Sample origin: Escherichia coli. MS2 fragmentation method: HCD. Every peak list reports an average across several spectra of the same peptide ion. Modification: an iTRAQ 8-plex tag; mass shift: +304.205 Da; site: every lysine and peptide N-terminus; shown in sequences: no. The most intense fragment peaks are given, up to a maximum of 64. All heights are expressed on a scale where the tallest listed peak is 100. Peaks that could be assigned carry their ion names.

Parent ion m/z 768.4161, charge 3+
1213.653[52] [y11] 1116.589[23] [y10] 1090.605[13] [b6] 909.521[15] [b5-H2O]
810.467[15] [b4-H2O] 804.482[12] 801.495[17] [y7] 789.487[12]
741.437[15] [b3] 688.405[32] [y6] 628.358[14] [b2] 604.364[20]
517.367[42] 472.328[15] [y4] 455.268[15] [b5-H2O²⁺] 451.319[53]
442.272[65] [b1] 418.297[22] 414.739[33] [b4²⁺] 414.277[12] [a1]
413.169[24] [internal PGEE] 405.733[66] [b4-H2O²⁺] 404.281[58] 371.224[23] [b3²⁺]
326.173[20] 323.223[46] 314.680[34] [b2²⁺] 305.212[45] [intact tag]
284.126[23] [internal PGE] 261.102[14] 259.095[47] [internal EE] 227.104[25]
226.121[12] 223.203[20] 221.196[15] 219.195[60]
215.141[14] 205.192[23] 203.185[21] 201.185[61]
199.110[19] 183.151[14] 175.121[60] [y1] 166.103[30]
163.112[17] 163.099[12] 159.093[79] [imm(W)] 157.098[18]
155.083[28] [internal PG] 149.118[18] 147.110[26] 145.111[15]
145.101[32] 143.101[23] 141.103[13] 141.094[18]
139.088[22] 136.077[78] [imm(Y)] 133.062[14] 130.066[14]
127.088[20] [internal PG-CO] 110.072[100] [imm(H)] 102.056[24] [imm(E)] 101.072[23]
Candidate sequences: {"HWISVYPGEEISEALLR": "almost certain, 99%"}
Modifications: only the fixed ones
Matched intensity: 53%
From protein: Uncharacterized protein YbdF (ybdF, P0AAT2)
Residues: 81-97
Species: Escherichia coli
Stretches of unproven order: V5-Y6, G8-E10, S12-E13, A14-L16